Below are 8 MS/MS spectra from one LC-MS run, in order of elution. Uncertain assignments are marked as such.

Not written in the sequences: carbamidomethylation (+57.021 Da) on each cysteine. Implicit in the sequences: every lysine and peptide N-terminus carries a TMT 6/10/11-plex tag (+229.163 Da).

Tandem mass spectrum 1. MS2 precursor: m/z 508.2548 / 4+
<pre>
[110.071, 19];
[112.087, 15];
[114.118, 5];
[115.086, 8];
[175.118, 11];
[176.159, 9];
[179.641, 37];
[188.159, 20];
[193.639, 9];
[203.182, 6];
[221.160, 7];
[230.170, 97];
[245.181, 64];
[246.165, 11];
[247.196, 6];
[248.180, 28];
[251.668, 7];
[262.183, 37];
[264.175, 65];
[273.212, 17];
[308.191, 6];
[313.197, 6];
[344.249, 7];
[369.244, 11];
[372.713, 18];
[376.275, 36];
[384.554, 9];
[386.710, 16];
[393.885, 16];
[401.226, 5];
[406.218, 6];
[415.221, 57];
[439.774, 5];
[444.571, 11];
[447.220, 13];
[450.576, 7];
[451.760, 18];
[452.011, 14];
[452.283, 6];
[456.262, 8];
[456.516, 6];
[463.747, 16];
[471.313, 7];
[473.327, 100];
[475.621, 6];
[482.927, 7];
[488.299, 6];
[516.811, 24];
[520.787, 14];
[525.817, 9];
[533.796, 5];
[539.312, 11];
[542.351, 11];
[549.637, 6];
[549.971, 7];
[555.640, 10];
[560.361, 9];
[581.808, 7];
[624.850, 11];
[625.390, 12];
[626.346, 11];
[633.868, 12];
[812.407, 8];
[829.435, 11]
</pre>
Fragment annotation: {"y1 +K": 376.275, "y2 +P": 473.327, "b1²⁺ +R": 193.639, "b6²⁺": 447.220, "b9³⁺ +PPR": 415.221, "y3-H3PO4": 542.351, "b6-CH4SO": 829.435, "R-NH3 immonium": 112.087, "whole tag": 230.170}
Best candidate: RM(ox)SSEGPPRM(ox)S(ph)PK
P(correct): 0.85
Not ruled out: RM(ox)SS(ph)EGPPRM(ox)SPK, 0.05; RM(ox)S(ph)SEGPPRM(ox)SPK, 0.05
Error: +0.5 ppm
Cleavages seen: 5 of 12
Precursor neutral mass: 2028.990 Da

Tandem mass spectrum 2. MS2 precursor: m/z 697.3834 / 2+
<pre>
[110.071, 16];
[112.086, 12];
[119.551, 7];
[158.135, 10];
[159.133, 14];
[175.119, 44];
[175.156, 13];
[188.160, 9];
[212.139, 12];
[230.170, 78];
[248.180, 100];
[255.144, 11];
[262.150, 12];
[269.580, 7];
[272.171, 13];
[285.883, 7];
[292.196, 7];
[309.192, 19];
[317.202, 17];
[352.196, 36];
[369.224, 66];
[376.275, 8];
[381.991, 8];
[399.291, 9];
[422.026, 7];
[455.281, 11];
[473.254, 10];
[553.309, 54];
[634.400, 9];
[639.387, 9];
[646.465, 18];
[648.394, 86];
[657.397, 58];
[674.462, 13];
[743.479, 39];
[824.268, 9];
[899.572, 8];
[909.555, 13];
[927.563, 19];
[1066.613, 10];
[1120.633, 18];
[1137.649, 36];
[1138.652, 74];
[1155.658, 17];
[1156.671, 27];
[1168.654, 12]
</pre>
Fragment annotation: {"y1 +R": 175.119, "y2 +P": 272.171, "y3 +P": 369.224, "y5 +PS": 553.309, "b1 +S": 317.202, "b2 +K": 674.462, "y2-NH3": 255.144, "y3-NH3": 352.196, "b3-H3PO4": 743.479, "b5-H3PO4": 927.563, "a2": 646.465, "parent-H3PO4²⁺": 648.394, "R-NH3 immonium": 112.086, "whole tag": 230.170}
Best candidate: SKS(ph)PSPPR
P(correct): 0.98
Error: -0.7 ppm
Cleavages seen: 6 of 7
Precursor neutral mass: 1392.752 Da

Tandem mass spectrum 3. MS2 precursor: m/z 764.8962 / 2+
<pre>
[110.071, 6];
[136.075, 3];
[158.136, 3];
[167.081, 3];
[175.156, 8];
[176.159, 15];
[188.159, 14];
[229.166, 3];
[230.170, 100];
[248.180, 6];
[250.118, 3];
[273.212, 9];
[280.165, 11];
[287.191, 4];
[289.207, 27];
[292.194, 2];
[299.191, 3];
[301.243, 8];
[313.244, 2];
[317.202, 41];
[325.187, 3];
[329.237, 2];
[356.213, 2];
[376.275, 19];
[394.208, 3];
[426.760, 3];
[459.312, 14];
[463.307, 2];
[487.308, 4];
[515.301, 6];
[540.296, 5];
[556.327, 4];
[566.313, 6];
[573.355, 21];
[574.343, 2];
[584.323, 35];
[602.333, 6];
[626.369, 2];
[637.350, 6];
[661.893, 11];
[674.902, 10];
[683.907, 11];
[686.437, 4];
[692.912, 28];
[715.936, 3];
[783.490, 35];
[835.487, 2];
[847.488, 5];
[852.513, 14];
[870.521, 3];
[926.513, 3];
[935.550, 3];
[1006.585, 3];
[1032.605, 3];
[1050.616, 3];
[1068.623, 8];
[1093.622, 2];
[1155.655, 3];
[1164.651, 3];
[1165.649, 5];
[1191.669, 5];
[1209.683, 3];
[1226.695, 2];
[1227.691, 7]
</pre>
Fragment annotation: {"y1 +K": 376.275, "y3 +NM(ox)": 637.350, "y5 +PL": 847.488, "b1 +S": 317.202, "b3 +PT": 515.301, "y2-CH4SO": 459.312, "y3-CH4SO": 573.355, "y4-CH4SO": 686.437, "y5-CH4SO": 783.490, "b4-H3PO4": 584.323, "a1": 289.207, "a3": 487.308, "int. PLN": 325.187, "whole tag": 230.170}
Best candidate: SPTS(ph)PLNM(ox)K
P(correct): 0.99
Error: +0.3 ppm
Cleavages seen: 5 of 8
Precursor neutral mass: 1527.778 Da

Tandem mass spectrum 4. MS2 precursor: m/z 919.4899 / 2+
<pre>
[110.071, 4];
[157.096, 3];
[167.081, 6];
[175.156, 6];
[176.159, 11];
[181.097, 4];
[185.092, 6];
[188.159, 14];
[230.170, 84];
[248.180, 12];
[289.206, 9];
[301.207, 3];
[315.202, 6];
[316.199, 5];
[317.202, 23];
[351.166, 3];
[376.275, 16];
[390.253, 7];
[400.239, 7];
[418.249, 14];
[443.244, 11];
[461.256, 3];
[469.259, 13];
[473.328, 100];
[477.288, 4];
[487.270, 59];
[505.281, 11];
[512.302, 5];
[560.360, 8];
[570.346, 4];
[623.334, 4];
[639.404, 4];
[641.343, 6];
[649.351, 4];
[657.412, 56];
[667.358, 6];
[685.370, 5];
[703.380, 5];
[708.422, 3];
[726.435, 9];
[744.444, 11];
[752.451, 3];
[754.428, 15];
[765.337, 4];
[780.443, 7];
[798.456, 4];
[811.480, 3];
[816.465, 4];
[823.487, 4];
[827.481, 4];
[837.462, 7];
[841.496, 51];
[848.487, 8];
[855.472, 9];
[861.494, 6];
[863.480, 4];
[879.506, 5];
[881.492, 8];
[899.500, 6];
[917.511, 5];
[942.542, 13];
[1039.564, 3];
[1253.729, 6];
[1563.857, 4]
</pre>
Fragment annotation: {"y1 +K": 376.275, "y2 +P": 473.328, "y3 +S": 560.360, "y4 +P": 657.412, "y5 +S": 744.444, "y6 +P": 841.496, "y7 +T": 942.542, "y10 +PTL": 1253.729, "b1 +S": 317.202, "b2 +T": 418.249, "y4-H2O": 639.404, "y5-H2O": 726.435, "y6-H2O": 823.487, "b2-H2O": 400.239, "b3-H3PO4": 487.270, "b5-H3PO4": 685.370, "b5-H2O": 765.337, "b6-H3PO4": 798.456, "b7-H3PO4": 899.500, "a1": 289.206, "a2": 390.253, "int. PS-CO": 157.096, "int. PS-H2O": 167.081, "int. PS": 185.092, "whole tag": 230.170}
Best candidate: STS(ph)PTLTPSPSPK
P(correct): 0.60
Not ruled out: STSPTLT(ph)PSPSPK, 0.30; STSPT(ph)LTPSPSPK, 0.10
Precursor neutral mass: 1836.965 Da

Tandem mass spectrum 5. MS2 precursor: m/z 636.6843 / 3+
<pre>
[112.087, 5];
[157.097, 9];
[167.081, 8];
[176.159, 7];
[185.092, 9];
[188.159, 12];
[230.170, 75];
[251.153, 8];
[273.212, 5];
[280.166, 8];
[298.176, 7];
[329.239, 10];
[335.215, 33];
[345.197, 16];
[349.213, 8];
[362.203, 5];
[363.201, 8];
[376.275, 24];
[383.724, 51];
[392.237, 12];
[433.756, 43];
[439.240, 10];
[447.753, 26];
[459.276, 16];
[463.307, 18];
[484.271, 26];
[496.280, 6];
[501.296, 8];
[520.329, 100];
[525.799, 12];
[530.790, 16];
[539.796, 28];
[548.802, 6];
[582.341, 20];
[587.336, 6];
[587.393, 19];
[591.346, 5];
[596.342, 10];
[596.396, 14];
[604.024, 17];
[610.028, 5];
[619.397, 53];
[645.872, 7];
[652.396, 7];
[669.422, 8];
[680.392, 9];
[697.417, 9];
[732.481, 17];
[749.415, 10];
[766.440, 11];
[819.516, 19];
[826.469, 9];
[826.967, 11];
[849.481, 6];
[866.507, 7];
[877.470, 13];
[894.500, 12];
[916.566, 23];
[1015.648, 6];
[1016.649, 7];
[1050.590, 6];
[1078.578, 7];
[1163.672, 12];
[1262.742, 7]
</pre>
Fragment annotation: {"y1 +K": 376.275, "y2 +S": 463.307, "y3 +G": 520.329, "y4 +V": 619.397, "y5 +L": 732.481, "y6 +S": 819.516, "y7 +P": 916.566, "b1 +D": 345.197, "b2 +R": 501.296, "b2²⁺": 251.153, "b4 +PV": 697.417, "b4²⁺": 349.213, "b2-NH3": 484.271, "b4-NH3": 680.392, "b5-H3PO4": 766.440, "b5-H3PO4²⁺": 383.724, "b6-H3PO4": 894.500, "b6-H3PO4²⁺": 447.753, "b7-H3PO4²⁺": 496.280, "b8-H3PO4": 1078.578, "b8-H3PO4²⁺": 539.796, "b9-H3PO4²⁺": 596.342, "b10-H3PO4²⁺": 645.872, "a4": 669.422, "parent-H3PO4³⁺": 604.024, "int. VG": 157.097, "int. PS-H2O": 167.081, "int. PS": 185.092, "int. PSL-H2O": 280.166, "int. PSL": 298.176, "R-NH3 immonium": 112.087, "whole tag": 230.170}
Best candidate: DRPVS(ph)QPSLVGSK
P(correct): 0.99
Error: +1.4 ppm
Cleavages seen: 10 of 12
Precursor neutral mass: 1907.031 Da

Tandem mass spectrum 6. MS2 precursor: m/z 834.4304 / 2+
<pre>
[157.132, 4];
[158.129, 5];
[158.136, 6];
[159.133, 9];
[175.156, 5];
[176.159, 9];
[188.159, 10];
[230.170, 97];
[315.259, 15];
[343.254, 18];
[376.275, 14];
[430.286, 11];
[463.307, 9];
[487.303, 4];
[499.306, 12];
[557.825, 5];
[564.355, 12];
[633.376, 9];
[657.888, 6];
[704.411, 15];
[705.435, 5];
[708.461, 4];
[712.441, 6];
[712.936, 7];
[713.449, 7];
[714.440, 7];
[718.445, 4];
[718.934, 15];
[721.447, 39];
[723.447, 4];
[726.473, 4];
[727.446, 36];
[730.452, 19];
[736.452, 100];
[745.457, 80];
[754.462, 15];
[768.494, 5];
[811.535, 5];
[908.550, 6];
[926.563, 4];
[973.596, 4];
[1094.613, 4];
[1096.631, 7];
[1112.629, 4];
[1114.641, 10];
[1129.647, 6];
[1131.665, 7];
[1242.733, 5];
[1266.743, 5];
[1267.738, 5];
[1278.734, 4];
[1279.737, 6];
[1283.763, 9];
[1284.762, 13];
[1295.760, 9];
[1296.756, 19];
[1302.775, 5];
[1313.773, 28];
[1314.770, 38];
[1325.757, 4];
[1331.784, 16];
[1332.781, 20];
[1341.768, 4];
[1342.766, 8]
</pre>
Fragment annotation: {"y1 +K": 376.275, "y2 +S": 463.307, "y3 +T": 564.355, "b1 +L": 343.254, "b2 +S": 430.286, "y4-H3PO4": 633.376, "y5-H3PO4": 704.411, "y7-H3PO4": 973.596, "y7-H3PO4²⁺": 487.303, "b3-H3PO4": 499.306, "b5-H3PO4": 768.494, "a1": 315.259, "whole tag": 230.170}
Best candidate: LSS(ph)LRAS(ph)TSK
P(correct): 0.65
Not ruled out: LSS(ph)LRAST(ph)SK, 0.20
Precursor neutral mass: 1666.846 Da

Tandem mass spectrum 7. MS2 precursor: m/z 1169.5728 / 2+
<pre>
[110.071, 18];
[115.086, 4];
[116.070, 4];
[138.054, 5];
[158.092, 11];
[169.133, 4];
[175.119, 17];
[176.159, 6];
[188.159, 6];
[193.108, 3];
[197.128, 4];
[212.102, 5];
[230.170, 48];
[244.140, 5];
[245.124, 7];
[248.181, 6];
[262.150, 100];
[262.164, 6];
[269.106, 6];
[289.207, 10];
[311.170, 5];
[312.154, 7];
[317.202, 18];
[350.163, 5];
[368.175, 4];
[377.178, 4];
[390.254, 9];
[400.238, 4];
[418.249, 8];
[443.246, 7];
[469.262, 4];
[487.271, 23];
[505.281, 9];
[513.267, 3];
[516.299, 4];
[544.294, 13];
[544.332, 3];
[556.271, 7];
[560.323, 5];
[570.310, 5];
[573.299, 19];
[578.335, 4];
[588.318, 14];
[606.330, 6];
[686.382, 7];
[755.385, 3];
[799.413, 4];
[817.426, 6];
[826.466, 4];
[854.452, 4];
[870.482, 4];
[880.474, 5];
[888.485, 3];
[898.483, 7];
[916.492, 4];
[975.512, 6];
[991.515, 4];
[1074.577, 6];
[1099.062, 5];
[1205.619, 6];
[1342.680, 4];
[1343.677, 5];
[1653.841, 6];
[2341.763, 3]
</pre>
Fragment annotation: {"y1 +R": 175.119, "y2 +S": 262.150, "y3 +D": 377.178, "y5 +PV": 573.299, "y6 +L": 686.382, "y8 +TT": 888.485, "y9 +S": 975.512, "y10 +V": 1074.577, "y11 +M": 1205.619, "y12 +H": 1342.680, "b1 +S": 317.202, "b2 +T": 418.249, "b3 +S": 505.281, "y1-NH3": 158.092, "y2-H2O": 244.140, "y2-NH3": 245.124, "y5-NH3": 556.271, "b2-H2O": 400.238, "b3-H2O": 487.271, "b4-H3PO4": 588.318, "b6-H3PO4": 799.413, "b7-H3PO4": 898.483, "a1": 289.207, "a2": 390.254, "int. PV-CO": 169.133, "int. PV": 197.128, "int. PN": 212.102, "int. HM": 269.106, "int. PNV": 311.170, "int. PVD": 312.154, "int. VHM": 368.175, "H immonium": 110.071, "whole tag": 230.170, "y12 isotope": 1343.677}
Best candidate: STST(ph)PNVHMVSTTLPVDSR
P(correct): 0.98
Error: +3.1 ppm
Cleavages seen: 13 of 18
Precursor neutral mass: 2337.131 Da

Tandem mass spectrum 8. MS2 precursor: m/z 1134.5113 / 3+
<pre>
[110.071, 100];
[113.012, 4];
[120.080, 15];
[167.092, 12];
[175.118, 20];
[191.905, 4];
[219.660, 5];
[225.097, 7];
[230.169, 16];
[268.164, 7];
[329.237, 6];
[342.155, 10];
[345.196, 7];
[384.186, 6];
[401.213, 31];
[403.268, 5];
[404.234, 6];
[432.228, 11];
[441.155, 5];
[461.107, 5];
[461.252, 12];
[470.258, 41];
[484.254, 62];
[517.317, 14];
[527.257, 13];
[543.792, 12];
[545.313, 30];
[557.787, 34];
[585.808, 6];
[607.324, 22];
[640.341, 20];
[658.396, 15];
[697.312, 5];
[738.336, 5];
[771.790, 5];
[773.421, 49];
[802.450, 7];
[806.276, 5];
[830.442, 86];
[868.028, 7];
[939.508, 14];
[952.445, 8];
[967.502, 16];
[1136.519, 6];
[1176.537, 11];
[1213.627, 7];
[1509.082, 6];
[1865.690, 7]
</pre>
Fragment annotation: {"y1 +R": 175.118, "y3 +PE": 401.213, "b1 +D": 345.196, "b2 +S": 432.228, "b3 +L": 545.313, "b4 +L": 658.396, "b5 +D": 773.421, "b6 +G": 830.442, "b7 +H": 967.502, "b7²⁺": 484.254, "b8²⁺ +F": 557.787, "b9 +V": 1213.627, "b9²⁺": 607.324, "y3-NH3": 384.186, "y5-H3PO4": 527.257, "y6-H3PO4": 640.341, "a2": 404.234, "a3": 517.317, "a6": 802.450, "a7": 939.508, "int. SH": 225.097, "int. GHF": 342.155, "H immonium": 110.071, "F immonium": 120.080, "whole tag": 230.169}
Best candidate: DSLLDGHFVLATLSDTDSHS(ph)QDLGS(ph)PER
P(correct): 0.25
Not ruled out: DSLLDGHFVLATLSDTDS(ph)HSQDLGS(ph)PER, 0.20; DSLLDGHFVLATLS(ph)DTDSHSQDLGS(ph)PER, 0.20; DSLLDGHFVLATLSDT(ph)DSHSQDLGS(ph)PER, 0.15; something unlisted, 0.20
Precursor neutral mass: 3400.512 Da

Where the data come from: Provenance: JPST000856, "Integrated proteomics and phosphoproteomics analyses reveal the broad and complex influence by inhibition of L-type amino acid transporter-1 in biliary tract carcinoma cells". Taxonomy: Homo sapiens. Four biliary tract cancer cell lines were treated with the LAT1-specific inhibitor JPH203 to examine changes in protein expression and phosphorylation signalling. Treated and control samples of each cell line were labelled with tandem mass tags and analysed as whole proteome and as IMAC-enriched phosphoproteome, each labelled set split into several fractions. Experimental condition: strain: KKU-100; material: biliary tract cancer cells; extract: IMAC phosphopeptide enrichment. Proteins were proteolysed with trypsin. Note that the instrument was Q Exactive.